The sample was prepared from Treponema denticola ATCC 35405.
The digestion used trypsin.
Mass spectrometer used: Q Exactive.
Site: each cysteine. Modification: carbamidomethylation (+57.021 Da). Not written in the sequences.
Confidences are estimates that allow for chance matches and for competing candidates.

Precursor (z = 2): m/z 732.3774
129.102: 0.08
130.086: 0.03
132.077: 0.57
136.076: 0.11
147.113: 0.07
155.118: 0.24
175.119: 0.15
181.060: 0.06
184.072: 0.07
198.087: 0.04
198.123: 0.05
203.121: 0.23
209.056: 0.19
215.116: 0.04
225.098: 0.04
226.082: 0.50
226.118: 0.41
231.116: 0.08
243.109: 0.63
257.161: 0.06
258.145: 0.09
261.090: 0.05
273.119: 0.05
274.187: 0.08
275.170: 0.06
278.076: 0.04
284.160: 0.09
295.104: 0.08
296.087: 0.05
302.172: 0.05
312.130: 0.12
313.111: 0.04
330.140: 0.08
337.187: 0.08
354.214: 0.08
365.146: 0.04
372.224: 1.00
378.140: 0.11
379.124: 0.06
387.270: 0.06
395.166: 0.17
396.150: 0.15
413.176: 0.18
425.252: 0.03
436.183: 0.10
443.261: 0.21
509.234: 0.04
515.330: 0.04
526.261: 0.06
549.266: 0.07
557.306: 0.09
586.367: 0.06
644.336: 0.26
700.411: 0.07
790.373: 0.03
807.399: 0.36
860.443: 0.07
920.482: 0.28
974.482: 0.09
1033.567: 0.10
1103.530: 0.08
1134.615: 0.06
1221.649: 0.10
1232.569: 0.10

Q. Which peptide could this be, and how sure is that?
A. NQSTIIYSNAPQK [99%]

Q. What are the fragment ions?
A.
  147.113 y1
  275.170 y2
  372.224 y3
  443.261 y4
  557.306 y5
  644.336 y6
  807.399 y7
  920.482 y8
  1033.567 y9
  1134.615 y10
  1221.649 y11
  243.109 b2
  330.140 b3
  129.102 y1-18
  130.086 y1-17
  257.161 y2-18
  258.145 y2-17
  354.214 y3-18
  425.252 y4-18
  790.373 y7-17
  225.098 b2-18
  226.082 b2-17
  312.130 b3-18
  313.111 b3-17
  413.176 b4-18
  526.261 b5-18
  215.116 a2
  198.123 int(PQ-28)
  226.118 int(PQ)
  273.119 int(SNA)
  284.160 int(STI-18)
  302.172 int(STI)
  365.146 int(YSN)
  436.183 int(YSNA)
  136.076 immonium Y
Further peaks fit a co-eluting peptide: VMEENCNAQIVR/2 at m/z 731.84, with y1 175.119, b2 231.116, y2 274.187, y3 387.270, y4 515.330, y5 586.367, y6 700.411, y7 860.443, y8 974.482, y9 1103.530, y10 1232.569